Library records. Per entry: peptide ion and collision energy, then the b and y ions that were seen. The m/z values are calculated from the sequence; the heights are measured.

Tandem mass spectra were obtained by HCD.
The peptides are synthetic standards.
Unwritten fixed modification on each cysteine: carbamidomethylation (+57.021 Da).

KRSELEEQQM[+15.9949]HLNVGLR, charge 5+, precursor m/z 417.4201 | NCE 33
(143.105 1) (b2++)
(144.605 2) (y2++)
(173.116 2) (y3++)
(175.119 50) (y1)
(222.650 2) (y4++)
(251.143 6) (b4++)
(285.203 1) (b2)
(288.203 38) (y2)
(307.685 13) (b5++)
(345.224 100) (y3)
(372.206 14) (b6++)
(404.743 6) (y7++)
(425.871 1) (b10+++)
(436.727 14) (b7++)
(444.293 10) (y4)
(471.558 3) (b11+++)
(478.261 6) (y8++)
(500.757 8) (b8++)
(501.278 14) (b4)
(547.267 4) (b13+++)
(558.336 9) (y5)
(564.786 2) (b9++)
(614.362 7) (b5)
(638.304 1) (b10++)
(652.330 1) (y16+++)
(671.420 8) (y6)
(706.833 4) (b11++)
(743.405 9) (b6)
(763.375 1) (b12++)
(808.479 3) (y7)
(872.447 2) (b7)

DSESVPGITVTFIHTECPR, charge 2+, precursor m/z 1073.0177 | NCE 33
(175.119 2) (y1)
(203.066 16) (b2)
(272.172 5) (y2)
(332.109 16) (b3)
(419.141 32) (b4)
(432.202 11) (y3)
(518.209 5) (b5)
(561.245 6) (y4)
(580.779 3) (y9++)
(630.314 1) (y10++)
(662.293 19) (y5)
(680.838 9) (y11++)
(737.380 4) (y12++)
(765.890 5) (y13++)
(785.368 2) (b8)
(799.352 43) (y6)
(814.417 100) (y14++)
(863.951 6) (y15++)
(912.436 23) (y7)
(1015.504 1) (y18++)
(1059.504 24) (y8)
(1160.552 43) (y9)
(1259.620 17) (y10)
(1360.668 38) (y11)
(1473.752 3) (y12)
(1530.773 7) (y13)
(1627.826 77) (y14)

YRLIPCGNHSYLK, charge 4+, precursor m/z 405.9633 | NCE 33
(147.113 47) (y1)
(217.132 3) (b3++)
(260.197 12) (y2)
(320.172 98) (b2)
(409.711 4) (y7++)
(423.260 6) (y3)
(433.256 100) (b3)
(489.727 18) (y8++)
(510.292 15) (y4)
(538.253 26) (y9++)
(546.340 33) (b4)
(647.351 7) (y5)
(818.416 16) (y7)
(978.446 19) (y8)

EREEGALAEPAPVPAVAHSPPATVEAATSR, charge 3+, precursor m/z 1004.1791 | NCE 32
(175.119 2) (y1)
(262.151 1) (y2)
(286.151 1) (b2)
(363.199 1) (y3)
(367.196 1) (y7++)
(415.194 1) (b3)
(428.712 1) (b8++)
(434.236 1) (y4)
(493.233 3) (b9++)
(501.764 4) (y10++)
(505.273 6) (y5)
(541.759 2) (b10++)
(544.236 4) (b4)
(550.291 34) (y11++)
(577.278 3) (b11++)
(593.807 1) (y12++)
(625.804 5) (b12++)
(634.315 2) (y6)
(662.336 7) (y13++)
(672.295 2) (b6)
(675.338 5) (b13++)
(697.855 1) (y14++)
(723.865 2) (b14++)
(733.384 3) (y7)
(747.389 2) (y15++)
(759.383 5) (b15++)
(785.379 4) (b7)
(808.918 3) (b16++)
(831.434 13) (y17++)
(834.432 3) (y8)
(844.436 3) (b17++)
(856.416 6) (b8)
(880.968 1) (y18++)
(905.469 3) (y9)
(912.966 13) (b18++)
(929.495 5) (y19++)
(956.482 28) (b19++)
(985.458 29) (b9)
(1002.521 17) (y10)
(1013.539 4) (y21++)
(1089.053 1) (b22++)
(1099.574 100) (y11)
(1113.579 1) (y23++)
(1153.548 23) (b11)
(1186.606 38) (y12)
(1234.151 1) (y26++)
(1250.601 1) (b12)
(1323.665 15) (y13)
(1324.669 10) (b27++)
(1349.670 30) (b13)
(1394.702 11) (y14)
(1493.771 2) (y15)
(1517.759 4) (b15)
(1564.808 1) (y16)
(1616.828 5) (b16)
(1661.861 8) (y17)
(1687.865 16) (b17)
(1760.929 1) (y18)
(1911.956 2) (b19)

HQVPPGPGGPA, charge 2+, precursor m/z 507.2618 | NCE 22
(187.108 91) (y2)
(244.129 15) (y3)
(266.125 16) (b2)
(357.190 2) (b7++)
(365.193 80) (b3)
(385.701 15) (b8++)
(398.203 30) (y5)
(414.212 13) (b9++)
(455.225 6) (y6)
(462.246 7) (b4)
(462.738 7) (b10++)
(552.278 12) (y7)
(559.299 2) (b5)
(616.320 28) (b6)
(649.330 100) (y8)
(770.394 20) (b8)
(827.416 95) (b9)

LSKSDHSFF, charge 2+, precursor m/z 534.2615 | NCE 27
(166.086 56) (y1)
(201.123 35) (b2)
(313.155 54) (y2)
(329.218 3) (b3)
(334.672 14) (b6++)
(378.188 66) (b7++)
(400.187 8) (y3)
(416.250 4) (b4)
(434.203 73) (y7++)
(451.722 100) (b8++)
(477.719 95) (y8++)
(531.277 12) (b5)
(537.246 19) (y4)
(652.273 8) (y5)
(668.336 39) (b6)
(739.305 51) (y6)
(755.368 59) (b7)
(867.400 59) (y7)
(902.437 20) (b8)
(954.432 73) (y8)

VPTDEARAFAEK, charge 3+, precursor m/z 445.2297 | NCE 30
(147.113 24) (y1)
(197.128 6) (b2)
(276.155 6) (y2)
(298.176 1) (b3)
(347.193 4) (y3)
(396.722 14) (y7++)
(413.203 1) (b4)
(461.243 12) (y8++)
(494.261 1) (y4)
(518.757 25) (y9++)
(529.767 1) (b10++)
(565.298 2) (y5)
(569.280 92) (y10++)
(617.807 100) (y11++)
(721.399 1) (y6)
(792.436 3) (y7)
(921.479 3) (y8)
(1036.506 6) (y9)
(1137.553 6) (y10)

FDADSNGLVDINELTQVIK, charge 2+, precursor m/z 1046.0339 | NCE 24
(147.113 14) (y1)
(260.197 14) (y2)
(263.103 13) (b2)
(359.265 13) (y3)
(449.167 14) (b4)
(487.324 15) (y4)
(588.372 15) (y5)
(650.242 12) (b6)
(707.263 10) (b7)
(820.347 26) (b8)
(919.416 22) (b9)
(944.541 45) (y8)
(1057.625 21) (y9)
(1172.652 100) (y10)
(1271.721 85) (y11)
(1441.826 30) (y13)

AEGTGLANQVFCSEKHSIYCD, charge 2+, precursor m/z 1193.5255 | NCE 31
(201.087 13) (b2)
(294.075 51) (y2)
(457.139 51) (y3)
(529.262 11) (b6)
(600.299 20) (b7)
(714.342 17) (b8)
(794.314 68) (y6)
(842.400 56) (b9)
(908.918 38) (b17++)
(922.409 47) (y7)
(929.398 44) (y15++)
(941.469 42) (b10)
(965.460 33) (b18++)
(1014.451 15) (y17++)
(1046.991 39) (b19++)
(1051.451 13) (y8)
(1088.537 16) (b11)
(1093.486 46) (y19++)
(1127.007 18) (b20++)
(1138.483 20) (y9)
(1298.514 68) (y10)
(1445.582 100) (y11)
(1544.651 39) (y12)

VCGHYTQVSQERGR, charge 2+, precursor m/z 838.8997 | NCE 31
(175.119 20) (y1)
(232.140 26) (y2)
(388.242 59) (y3)
(454.187 68) (b4)
(617.250 21) (b5)
(680.839 19) (y11++)
(709.350 100) (y12++)
(718.298 18) (b6)
(732.375 18) (y6)
(789.366 26) (y13++)
(846.356 24) (b7)
(945.425 35) (b8)
(1060.549 27) (y9)
(1289.558 27) (b11)

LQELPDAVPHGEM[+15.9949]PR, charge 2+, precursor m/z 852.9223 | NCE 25
(242.150 24) (b2)
(371.193 52) (b3)
(419.207 6) (y3)
(484.277 23) (b4)
(605.271 5) (y5)
(611.288 30) (y11++)
(667.830 11) (y12++)
(732.351 13) (y13++)
(742.330 3) (y6)
(767.393 6) (b7)
(796.380 8) (y14++)
(839.383 92) (y7)
(866.462 24) (b8)
(938.451 6) (y8)
(1009.488 9) (y9)
(1124.515 4) (y10)
(1221.568 100) (y11)
(1334.652 6) (y12)
(1463.695 9) (y13)

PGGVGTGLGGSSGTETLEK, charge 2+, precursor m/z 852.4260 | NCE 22
(147.113 27) (y1)
(212.103 11) (b3)
(276.155 20) (y2)
(311.171 55) (b4)
(368.193 18) (b5)
(389.239 11) (y3)
(469.241 17) (b6)
(490.287 22) (y4)
(526.262 6) (b7)
(639.346 56) (b8)
(696.367 13) (b9)
(697.344 8) (y15++)
(746.878 14) (y16++)
(753.389 9) (b10)
(775.389 44) (y17++)
(777.399 16) (y7)
(803.900 21) (y18++)
(840.421 13) (b11)
(864.431 20) (y8)
(951.463 12) (y9)
(1008.484 29) (y10)
(1065.506 100) (y11)
(1178.590 23) (y12)
(1214.565 14) (b15)
(1235.611 52) (y13)
(1336.659 22) (y14)
(1393.681 49) (y15)
(1428.697 18) (b17)
(1557.739 25) (b18)

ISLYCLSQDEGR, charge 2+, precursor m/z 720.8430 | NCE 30
(175.119 3) (y1)
(201.123 24) (b2)
(232.140 11) (y2)
(314.207 11) (b3)
(361.183 15) (y3)
(476.210 11) (y4)
(477.271 4) (b4)
(482.711 9) (y8++)
(564.243 13) (y9++)
(604.269 15) (y5)
(620.785 6) (y10++)
(637.301 5) (b5)
(664.301 2) (y11++)
(691.301 79) (y6)
(750.385 1) (b6)
(804.385 58) (y7)
(964.415 100) (y8)
(1080.503 1) (b9)
(1127.479 66) (y9)
(1240.563 15) (y10)
(1327.595 15) (y11)

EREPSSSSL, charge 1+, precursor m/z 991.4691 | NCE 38
(219.134 20) (y2)
(286.151 100) (b2)
(415.194 75) (b3)
(577.283 70) (y6)
(599.278 12) (b5)
(773.342 14) (b7)
(860.374 47) (b8)
(862.427 44) (y8)